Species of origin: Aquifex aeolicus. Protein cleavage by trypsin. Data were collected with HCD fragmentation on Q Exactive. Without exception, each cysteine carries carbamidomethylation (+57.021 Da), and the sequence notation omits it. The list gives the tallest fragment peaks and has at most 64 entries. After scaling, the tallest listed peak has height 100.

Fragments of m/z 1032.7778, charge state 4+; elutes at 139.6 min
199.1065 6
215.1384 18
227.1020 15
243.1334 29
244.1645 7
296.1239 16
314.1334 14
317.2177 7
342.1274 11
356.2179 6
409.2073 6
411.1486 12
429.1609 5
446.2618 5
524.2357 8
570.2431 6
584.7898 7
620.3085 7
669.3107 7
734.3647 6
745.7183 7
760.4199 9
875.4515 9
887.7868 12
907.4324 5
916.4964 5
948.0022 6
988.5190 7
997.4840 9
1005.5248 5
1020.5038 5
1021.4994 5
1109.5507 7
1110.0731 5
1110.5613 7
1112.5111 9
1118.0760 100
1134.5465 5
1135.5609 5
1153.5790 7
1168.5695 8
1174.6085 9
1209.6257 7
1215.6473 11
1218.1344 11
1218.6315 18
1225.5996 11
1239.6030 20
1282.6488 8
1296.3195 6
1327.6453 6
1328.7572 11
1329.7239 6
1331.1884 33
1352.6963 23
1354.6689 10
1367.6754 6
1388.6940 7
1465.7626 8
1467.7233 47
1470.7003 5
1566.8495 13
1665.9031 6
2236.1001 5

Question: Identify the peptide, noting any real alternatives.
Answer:
1. IEITAQNHNFAIDPESLPEDVEVTHLNLLDNTVEGIK (99%)

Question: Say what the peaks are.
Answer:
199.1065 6 int PE-CO
215.1384 18 a2
227.1020 15 int PE
243.1334 29 b2
244.1645 7 none
296.1239 16 int PES-H2O
314.1334 14 int PES
317.2177 7 y3
342.1274 11 int DPE
356.2179 6 b3
409.2073 6 none
411.1486 12 none
429.1609 5 int DPES
446.2618 5 y4
524.2357 8 none
570.2431 6 int PEDVE
584.7898 7 b10 2+
620.3085 7 b11 2+
669.3107 7 int PEDVEV
734.3647 6 b13 2+
745.7183 7 y20 3+
760.4199 9 y7
875.4515 9 y8
887.7868 12 y24 3+
907.4324 5 none
916.4964 5 none
948.0022 6 none
988.5190 7 y9
997.4840 9 none
1005.5248 5 none
1020.5038 5 none
1021.4994 5 b9
1109.5507 7 y20-NH3 2+
1110.0731 5 none
1110.5613 7 none
1112.5111 9 none
1118.0760 100 y20 2+
1134.5465 5 none
1135.5609 5 none
1153.5790 7 none
1168.5695 8 b10
1174.6085 9 y21 2+
1209.6257 7 y22-NH3 2+
1215.6473 11 y11
1218.1344 11 y22 2+
1218.6315 18 y22 2+ 13C
1225.5996 11 none
1239.6030 20 b11
1282.6488 8 y23 2+
1296.3195 6 none
1327.6453 6 none
1328.7572 11 y12
1329.7239 6 none
1331.1884 33 y24 2+
1352.6963 23 b12
1354.6689 10 none
1367.6754 6 none
1388.6940 7 y25 2+
1465.7626 8 none
1467.7233 47 b13
1470.7003 5 none
1566.8495 13 y14
1665.9031 6 y15
2236.1001 5 none